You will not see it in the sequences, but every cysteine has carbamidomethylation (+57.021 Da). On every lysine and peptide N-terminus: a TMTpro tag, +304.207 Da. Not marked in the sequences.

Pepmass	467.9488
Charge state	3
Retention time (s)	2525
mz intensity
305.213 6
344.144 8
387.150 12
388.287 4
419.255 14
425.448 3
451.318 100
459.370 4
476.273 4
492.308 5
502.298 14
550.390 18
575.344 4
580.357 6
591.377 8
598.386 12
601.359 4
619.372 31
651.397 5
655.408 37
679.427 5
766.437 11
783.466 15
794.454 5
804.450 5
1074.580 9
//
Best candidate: NTVQGFK (high, 99%)
Mods: only the fixed ones | Chemical formula: C51[13C]14H106N12[15N]4O17 | Theoretical neutral mass: 1400.8273 Da | Mass error: -1.9 ppm | Bond coverage: 5 of 6 | Protein's organism: Homo sapiens | Measured neutral mass: 1400.825 Da | Residues the ladder does not order: T2-V3
Assignments: tag ion at 305.213; b1 at 419.255; y1 at 451.318; a2 at 492.308; b2-H2O at 502.298; a3 at 591.377; y2 at 598.386; b3-H2O at 601.359; b3 at 619.372; y3 at 655.408; y4-NH3 at 766.437; y4 at 783.466; b5 at 804.450

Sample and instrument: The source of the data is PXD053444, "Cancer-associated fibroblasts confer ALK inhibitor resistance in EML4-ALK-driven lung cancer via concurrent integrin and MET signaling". Biological source: Homo sapiens. Conditions of this sample: run type: fraction series; extract: whole proteome (no phospho-enrichment); tmt channels: vehicle (DMSO) or ALK inhibitor (AL1), monoculture or coculture with fibroblasts, 4 replicates each; fraction: 19. Peptides were generated by digestion with trypsin. Acquisition instrument: Q Exactive.